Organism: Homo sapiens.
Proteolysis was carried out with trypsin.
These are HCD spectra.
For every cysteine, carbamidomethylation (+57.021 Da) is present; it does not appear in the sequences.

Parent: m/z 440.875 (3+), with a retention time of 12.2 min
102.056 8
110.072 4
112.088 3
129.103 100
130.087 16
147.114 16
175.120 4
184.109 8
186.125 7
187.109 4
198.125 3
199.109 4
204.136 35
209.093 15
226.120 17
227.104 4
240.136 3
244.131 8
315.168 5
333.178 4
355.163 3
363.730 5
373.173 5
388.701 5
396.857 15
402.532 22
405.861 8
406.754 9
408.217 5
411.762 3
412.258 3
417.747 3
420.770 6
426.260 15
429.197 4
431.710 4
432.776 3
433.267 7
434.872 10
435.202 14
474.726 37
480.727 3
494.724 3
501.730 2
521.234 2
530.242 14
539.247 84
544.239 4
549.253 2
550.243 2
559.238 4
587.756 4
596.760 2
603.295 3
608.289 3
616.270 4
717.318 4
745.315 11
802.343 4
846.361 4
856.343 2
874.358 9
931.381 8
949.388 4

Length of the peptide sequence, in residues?
A total of 12 residues.

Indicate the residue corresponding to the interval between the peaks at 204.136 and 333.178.
Delta = 129.042; match: glutamate (E) (residue mass 129.043).

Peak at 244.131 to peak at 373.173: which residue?
The gap is 129.042, which matches glutamate (E), residue mass 129.043.

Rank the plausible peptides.
DKEGDRASEEGK, probability 0.99

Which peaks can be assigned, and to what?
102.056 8 E immonium
110.072 4 unassigned
112.088 3 R-NH3 immonium
129.103 100 y1-H2O
130.087 16 y1-NH3
147.114 16 y1
175.120 4 unassigned
184.109 8 unassigned
186.125 7 y2-H2O
187.109 4 y2-NH3
198.125 3 unassigned
199.109 4 unassigned
204.136 35 y2
209.093 15 unassigned
226.120 17 b2-H2O
227.104 4 b2-NH3
240.136 3 unassigned
244.131 8 b2
315.168 5 y3-H2O
333.178 4 y3
355.163 3 b3-H2O
363.730 5 unassigned
373.173 5 b3
388.701 5 y7(2+)
396.857 15 unassigned
402.532 22 y11(3+)
405.861 8 unassigned
406.754 9 unassigned
408.217 5 unassigned
411.762 3 unassigned
412.258 3 unassigned
417.747 3 unassigned
420.770 6 unassigned
426.260 15 unassigned
429.197 4 unassigned
431.710 4 unassigned
432.776 3 unassigned
433.267 7 unassigned
434.872 10 precursor-H2O(3+)
435.202 14 precursor-NH3(3+)
474.726 37 y9(2+)
480.727 3 unassigned
494.724 3 b9(2+)
501.730 2 unassigned
521.234 2 unassigned
530.242 14 y10-H2O(2+)
539.247 84 y10(2+)
544.239 4 unassigned
549.253 2 y5
550.243 2 b10-H2O(2+)
559.238 4 unassigned
587.756 4 b11(2+)
596.760 2 unassigned
603.295 3 y11(2+)
608.289 3 unassigned
616.270 4 unassigned
717.318 4 unassigned
745.315 11 unassigned
802.343 4 unassigned
846.361 4 unassigned
856.343 2 unassigned
874.358 9 unassigned
931.381 8 unassigned
949.388 4 unassigned